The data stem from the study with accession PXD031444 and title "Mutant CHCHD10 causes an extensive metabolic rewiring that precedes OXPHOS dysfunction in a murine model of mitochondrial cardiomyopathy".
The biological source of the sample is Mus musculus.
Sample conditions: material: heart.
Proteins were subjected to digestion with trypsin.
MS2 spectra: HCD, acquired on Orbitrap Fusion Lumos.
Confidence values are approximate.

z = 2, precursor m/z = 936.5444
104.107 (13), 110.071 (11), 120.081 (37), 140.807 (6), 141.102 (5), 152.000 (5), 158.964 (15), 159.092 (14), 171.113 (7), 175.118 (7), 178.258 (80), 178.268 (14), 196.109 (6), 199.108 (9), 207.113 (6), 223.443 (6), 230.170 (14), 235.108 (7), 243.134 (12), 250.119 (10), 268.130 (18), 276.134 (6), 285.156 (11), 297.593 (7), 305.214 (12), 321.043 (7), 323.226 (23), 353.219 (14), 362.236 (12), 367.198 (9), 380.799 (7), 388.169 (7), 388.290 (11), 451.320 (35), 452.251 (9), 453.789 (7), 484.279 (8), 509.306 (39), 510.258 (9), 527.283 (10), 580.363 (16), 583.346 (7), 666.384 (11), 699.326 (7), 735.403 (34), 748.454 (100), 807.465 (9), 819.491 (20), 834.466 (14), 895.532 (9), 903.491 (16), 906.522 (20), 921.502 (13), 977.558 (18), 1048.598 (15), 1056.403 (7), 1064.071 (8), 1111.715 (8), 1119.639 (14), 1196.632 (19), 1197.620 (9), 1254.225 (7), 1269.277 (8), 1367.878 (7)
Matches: {"GNLLELLAAASAPAEK(+304.21)": 0.98}
PTMs: a TMTpro tag on K16; Elemental formula: C77[13C]7H143N19[15N]2O26; Error: +2.9 ppm; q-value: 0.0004; Source protein: von Willebrand factor A domain-containing protein 1 (Vwa1, Q8R2Z5); Location: 173-188; Measured neutral mass: 1871.074 Da; Residues the ladder does not order: G1-L3, L4-E5, P13-A14
Labelled peaks: y1 = 451.320 | y2 = 580.363 | y4 = 748.454 | y5 = 819.491 | y6 = 906.522 | y7 = 977.558 | y8 = 1048.598 | y9 = 1119.639 | b3 = 285.156 | b5 = 527.283 | b9 = 895.532 | b3-NH3 = 268.130 | b5-NH3 = 510.258 | b8-NH3 = 807.465 | tag ion = 305.214